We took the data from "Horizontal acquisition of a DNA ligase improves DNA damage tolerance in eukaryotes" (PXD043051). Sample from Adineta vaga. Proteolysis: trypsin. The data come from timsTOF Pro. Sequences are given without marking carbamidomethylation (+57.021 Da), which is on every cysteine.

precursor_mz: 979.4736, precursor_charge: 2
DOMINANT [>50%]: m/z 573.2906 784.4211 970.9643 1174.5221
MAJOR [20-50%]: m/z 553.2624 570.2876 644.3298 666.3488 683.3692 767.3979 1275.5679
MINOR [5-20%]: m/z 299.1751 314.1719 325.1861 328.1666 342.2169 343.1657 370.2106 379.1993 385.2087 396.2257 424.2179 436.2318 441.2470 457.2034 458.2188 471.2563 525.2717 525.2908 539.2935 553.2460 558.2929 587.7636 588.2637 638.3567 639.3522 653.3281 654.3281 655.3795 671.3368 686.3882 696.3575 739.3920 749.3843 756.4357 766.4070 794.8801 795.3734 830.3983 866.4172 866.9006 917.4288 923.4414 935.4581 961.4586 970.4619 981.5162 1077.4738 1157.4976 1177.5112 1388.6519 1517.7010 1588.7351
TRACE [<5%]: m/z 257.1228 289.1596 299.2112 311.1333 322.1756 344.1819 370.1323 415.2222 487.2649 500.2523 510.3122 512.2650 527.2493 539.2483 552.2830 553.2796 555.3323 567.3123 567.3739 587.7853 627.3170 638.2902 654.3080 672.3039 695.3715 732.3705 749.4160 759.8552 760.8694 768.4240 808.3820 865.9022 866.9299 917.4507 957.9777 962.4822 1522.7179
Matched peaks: y_2 at 289.1596, y_3 at 436.2318, y_4 at 573.2906, y_5 at 644.3298, y_6 at 830.3983, y_7 at 917.4288, y_8 at 1077.4738, y_8++ at 539.2483, y_9 at 1174.5221, y_9++ at 587.7636, y_10 at 1275.5679, y_10++ at 638.2902, y_11 at 1388.6519, y_12 at 1517.7010, y_13 at 1588.7351, y_13++ at 794.8801, y_15++ at 865.9022, b_3 at 299.1751, b_4 at 370.2106, b_5 at 441.2470, b_6 at 570.2876, b_7 at 683.3692, b_8 at 784.4211, b_14 at 1522.7179, y_9-NH3 at 1157.4976, b_5-NH3 at 424.2179, b_6-H2O at 552.2830, b_6-NH3 at 553.2624, b_7-NH3 at 666.3488, b_8-H2O at 766.4070, b_8-NH3 at 767.3979, a_4 at 342.2169, a_7 at 655.3795, precursor-H2O++ at 970.4619, precursor-NH3++ at 970.9643, int(NAA) at 257.1228, int(AEL) at 314.1719, int(ELT) at 344.1819, int(AAEL) at 385.2087, int(AELT) at 415.2222, y_9++ M+1 at 588.2637
Putative peptide: LNAAAELTPCSWAHFNR
How sure: 99%
Mods: only the fixed ones
Formula: C86H128N26O25S
Error: +3.2 ppm
Explained intensity: 67%
Cleavages seen: 14 of 16
Observed mass: 1956.933 Da
Order not fixed by the main ion series: L1-N2, N16-R17